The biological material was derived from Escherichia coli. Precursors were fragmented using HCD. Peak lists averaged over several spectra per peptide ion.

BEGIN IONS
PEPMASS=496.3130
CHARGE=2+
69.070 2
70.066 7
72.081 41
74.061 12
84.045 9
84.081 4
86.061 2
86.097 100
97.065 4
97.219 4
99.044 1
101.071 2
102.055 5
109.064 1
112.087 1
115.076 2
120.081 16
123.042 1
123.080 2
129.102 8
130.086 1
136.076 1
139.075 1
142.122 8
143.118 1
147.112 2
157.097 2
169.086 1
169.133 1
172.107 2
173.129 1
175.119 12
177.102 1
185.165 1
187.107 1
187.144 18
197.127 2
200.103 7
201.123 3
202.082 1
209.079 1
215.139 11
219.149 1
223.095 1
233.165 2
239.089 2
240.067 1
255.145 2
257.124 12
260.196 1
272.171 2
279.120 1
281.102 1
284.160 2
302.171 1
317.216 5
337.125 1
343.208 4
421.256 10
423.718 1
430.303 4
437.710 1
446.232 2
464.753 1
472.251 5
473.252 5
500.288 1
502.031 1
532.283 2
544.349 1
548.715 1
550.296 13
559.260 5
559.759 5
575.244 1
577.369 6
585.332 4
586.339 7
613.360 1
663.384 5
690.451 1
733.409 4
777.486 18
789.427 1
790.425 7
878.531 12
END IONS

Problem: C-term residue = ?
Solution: Lysine, written K.

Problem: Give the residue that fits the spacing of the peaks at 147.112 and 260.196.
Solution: Observed difference: 113.084. Matching residue: leucine or isoleucine (L/I). Residue mass: 113.084.

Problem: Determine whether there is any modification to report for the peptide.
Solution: Modifications to report: none.

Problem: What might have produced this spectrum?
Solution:
1. ITSLFLGLK (99%)

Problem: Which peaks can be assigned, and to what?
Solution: y1 (147.112), y2 (260.196), y3 (317.216), y4 (430.303), y5 (577.369), y6 (690.451), y7 (777.486), y8 (878.531), b2 (215.139), b3 (302.171), y1-H2O (129.102), y1-NH3 (130.086), b2-H2O (197.127), b3-H2O (284.160), a2 (187.144), internal SL-CO (173.129), internal SL (201.123), T immonium (74.061), K-NH3 immonium (84.081), L/I immonium (86.097), F immonium (120.081)

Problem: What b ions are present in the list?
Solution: b2 and b3.

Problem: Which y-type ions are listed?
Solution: y1, y2, y3, y4, y5, y6, y7 and y8.